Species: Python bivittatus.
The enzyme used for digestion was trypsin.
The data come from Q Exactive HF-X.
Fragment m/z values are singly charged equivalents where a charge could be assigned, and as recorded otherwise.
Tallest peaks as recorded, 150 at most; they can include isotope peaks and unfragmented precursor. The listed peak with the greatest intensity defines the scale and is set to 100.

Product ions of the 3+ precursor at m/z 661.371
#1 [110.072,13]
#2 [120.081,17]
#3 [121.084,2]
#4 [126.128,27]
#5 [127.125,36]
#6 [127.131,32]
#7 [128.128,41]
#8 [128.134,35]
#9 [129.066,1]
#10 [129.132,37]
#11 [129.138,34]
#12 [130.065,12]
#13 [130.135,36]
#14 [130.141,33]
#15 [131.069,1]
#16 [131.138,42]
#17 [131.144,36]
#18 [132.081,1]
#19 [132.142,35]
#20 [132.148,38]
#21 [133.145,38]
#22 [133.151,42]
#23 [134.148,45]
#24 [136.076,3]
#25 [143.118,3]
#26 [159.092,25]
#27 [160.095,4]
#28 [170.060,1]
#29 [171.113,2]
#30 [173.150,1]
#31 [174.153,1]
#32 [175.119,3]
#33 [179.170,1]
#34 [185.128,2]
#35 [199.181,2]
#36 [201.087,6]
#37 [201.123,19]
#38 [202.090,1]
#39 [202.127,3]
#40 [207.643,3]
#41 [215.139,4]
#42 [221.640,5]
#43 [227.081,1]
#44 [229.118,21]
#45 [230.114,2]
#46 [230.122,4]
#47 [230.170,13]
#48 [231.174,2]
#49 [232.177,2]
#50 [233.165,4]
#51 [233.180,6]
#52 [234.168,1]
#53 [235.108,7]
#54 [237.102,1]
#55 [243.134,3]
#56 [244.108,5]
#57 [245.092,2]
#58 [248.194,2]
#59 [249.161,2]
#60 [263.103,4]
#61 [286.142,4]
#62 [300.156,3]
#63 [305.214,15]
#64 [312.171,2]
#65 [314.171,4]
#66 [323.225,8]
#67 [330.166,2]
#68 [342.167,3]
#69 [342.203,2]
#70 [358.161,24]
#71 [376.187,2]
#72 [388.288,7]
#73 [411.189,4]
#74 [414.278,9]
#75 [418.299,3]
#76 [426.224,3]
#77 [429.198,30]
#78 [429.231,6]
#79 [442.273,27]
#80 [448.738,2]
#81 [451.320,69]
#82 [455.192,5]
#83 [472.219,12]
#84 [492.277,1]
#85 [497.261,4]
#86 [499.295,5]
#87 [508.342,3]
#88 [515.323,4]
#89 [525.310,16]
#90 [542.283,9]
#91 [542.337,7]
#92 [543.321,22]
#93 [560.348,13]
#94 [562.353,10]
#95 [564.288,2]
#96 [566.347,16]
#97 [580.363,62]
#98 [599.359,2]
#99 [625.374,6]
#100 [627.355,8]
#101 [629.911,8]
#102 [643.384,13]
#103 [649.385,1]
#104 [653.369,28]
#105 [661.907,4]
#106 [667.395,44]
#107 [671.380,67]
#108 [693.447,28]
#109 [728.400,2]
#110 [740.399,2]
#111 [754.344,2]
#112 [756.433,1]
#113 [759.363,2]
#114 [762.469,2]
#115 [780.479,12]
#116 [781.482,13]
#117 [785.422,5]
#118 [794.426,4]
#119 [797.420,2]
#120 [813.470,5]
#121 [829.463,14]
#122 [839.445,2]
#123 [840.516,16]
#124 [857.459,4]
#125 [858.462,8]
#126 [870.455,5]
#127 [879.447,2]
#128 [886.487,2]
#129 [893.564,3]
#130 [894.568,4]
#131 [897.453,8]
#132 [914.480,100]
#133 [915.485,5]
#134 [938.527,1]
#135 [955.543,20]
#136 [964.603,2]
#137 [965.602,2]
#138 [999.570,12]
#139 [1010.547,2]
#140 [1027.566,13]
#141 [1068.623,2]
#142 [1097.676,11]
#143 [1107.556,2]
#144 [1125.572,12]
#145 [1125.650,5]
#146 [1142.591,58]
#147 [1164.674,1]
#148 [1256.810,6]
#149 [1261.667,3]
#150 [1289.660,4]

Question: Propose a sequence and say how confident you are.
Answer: [+304.2071]-HTQWGIDFLEK[+304.2071] (99%)

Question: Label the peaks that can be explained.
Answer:
imm(H)	110.072
imm(F)	120.081
imm(F) iso1	121.084
reporter	126.128
reporter	127.125
reporter	127.131
reporter	128.128
reporter	128.134
reporter	129.132
reporter	129.138
reporter	130.135
reporter	130.141
reporter	131.138
reporter	131.144
reporter	132.142
reporter	132.148
reporter	133.145
reporter	133.151
reporter	134.148
internal GI-28	143.118
imm(W)	159.092
imm(W) iso1	160.095
internal GI	171.113
internal ID-28	201.123
internal ID-28 iso1	202.127
internal LE-28	215.139
b1^2	221.640
internal ID	229.118
internal TQ	230.114
internal ID iso1	230.122
internal DF-28	235.108
internal LE	243.134
internal WG	244.108
internal DF	263.103
internal GID	286.142
tag ion	305.214
internal IDF	376.187
a1	414.278
b4^2	429.231
b1	442.273
b5-18^2	448.738
y1	451.320
internal WGID	472.219
a2	515.323
b2-18	525.310
b2	543.321
y2-18	562.353
y2	580.363
a3	643.384
b3-18	653.369
b3	671.380
y3	693.447
a4	829.463
b4-18	839.445
y4	840.516
b4	857.459
a5	886.487
b5-17	897.453
b5	914.480
b5 iso1	915.485
y5	955.543
a6	999.570
b6-17	1010.547
b6	1027.566
y6	1068.623
b7-17	1125.572
y7	1125.650
b7	1142.591
a8	1261.667
b8	1289.660

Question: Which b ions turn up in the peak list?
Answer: b1, b2, b3, b4, b5, b6, b7 and b8.

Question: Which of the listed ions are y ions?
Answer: y1, y2, y3, y4, y5, y6 and y7.